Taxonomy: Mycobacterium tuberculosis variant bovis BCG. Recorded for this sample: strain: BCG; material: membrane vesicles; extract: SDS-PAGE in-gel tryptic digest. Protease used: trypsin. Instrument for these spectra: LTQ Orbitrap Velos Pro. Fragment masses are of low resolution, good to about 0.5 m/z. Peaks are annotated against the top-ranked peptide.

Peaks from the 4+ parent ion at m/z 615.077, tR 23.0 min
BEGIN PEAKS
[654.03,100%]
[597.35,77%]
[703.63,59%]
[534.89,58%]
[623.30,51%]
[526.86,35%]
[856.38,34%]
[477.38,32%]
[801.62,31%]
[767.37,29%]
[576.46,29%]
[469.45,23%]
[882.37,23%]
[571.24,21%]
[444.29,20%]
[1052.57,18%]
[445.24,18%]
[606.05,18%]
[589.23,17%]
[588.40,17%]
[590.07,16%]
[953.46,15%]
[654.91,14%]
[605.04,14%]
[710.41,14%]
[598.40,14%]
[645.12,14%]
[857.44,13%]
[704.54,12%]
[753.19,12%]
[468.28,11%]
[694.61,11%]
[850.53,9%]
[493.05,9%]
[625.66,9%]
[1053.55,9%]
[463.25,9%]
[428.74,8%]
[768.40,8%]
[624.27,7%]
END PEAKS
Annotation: 654.03 (y13++); 703.63 (y14++); 534.89 (y16+++); 623.30 (b6-NH3); 526.86 (b10++); 856.38 (b8); 477.38 (b9++); 801.62 (y16++); 576.46 (b11++); 469.45 (y14+++); 444.29 (y4); 1052.57 (b10); 953.46 (b9); 605.04 (b12++); 710.41 (b7-NH3); 857.44 (b8 iso1); 753.19 (y15++ or y7); 850.53 (y8); 625.66 (y12++); 1053.55 (b10 iso1); 428.74 (b8++); 624.27 (b6-NH3 iso1)
Top hit: RPPDSSSEPVVGATVKPGDHVAVR
Assignment confidence: 99%
Modifications: none; Theoretical neutral mass: 2456.2772 Da; Explained intensity: 64%; Bonds covered: 7 of 23; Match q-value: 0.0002; Organism: Mycobacterium tuberculosis; Stretches of unproven order: R1-E8, A13-K16, P17-H20, V21-R24